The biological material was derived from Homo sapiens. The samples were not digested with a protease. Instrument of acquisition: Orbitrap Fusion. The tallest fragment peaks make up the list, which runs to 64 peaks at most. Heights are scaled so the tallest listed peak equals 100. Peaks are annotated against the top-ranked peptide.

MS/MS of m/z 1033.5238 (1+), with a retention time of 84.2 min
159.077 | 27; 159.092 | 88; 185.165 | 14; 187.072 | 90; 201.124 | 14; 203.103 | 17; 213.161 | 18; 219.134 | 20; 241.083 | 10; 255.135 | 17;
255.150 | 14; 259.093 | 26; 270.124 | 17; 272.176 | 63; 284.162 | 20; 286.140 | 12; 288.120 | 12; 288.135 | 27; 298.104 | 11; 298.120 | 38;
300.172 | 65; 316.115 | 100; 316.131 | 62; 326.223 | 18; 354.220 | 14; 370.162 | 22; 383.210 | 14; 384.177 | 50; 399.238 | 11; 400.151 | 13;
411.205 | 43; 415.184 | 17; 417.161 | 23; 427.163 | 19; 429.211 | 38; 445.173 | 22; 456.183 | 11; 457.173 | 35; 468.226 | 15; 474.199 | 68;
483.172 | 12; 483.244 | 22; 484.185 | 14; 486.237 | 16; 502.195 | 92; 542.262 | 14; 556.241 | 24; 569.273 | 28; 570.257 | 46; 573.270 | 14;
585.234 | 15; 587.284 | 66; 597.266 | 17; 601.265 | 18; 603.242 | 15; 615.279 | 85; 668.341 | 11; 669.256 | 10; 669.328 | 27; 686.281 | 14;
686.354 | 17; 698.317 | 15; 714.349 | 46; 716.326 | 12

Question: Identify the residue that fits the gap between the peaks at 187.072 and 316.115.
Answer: gap=129.043; residue=glutamate (E); residue mass=129.043

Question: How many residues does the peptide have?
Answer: A total of 9 residues.

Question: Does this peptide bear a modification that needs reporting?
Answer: No.

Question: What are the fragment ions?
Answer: 219.134 [y(2)+], 187.072 [b(2)+], 316.115 [b(3)+], 502.195 [b(4)+], 615.279 [b(5)+], 714.349 [b(6)+], 201.124 [y(2)-H2O+], 484.185 [b(4)-H2O+], 597.266 [b(5)-H2O+], 159.077 [a(2)+], 288.120 [a(3)+], 474.199 [a(4)+], 587.284 [a(5)+], 686.354 [a(6)+], 399.238 [WLV internal], 411.205 [EWL-H2O internal], 427.163 [EEW-H2O internal], 429.211 [EWL internal], 445.173 [EEW internal], 159.092 [immonium W]

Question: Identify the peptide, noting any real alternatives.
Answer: GEEWLVTTV (high, 99%)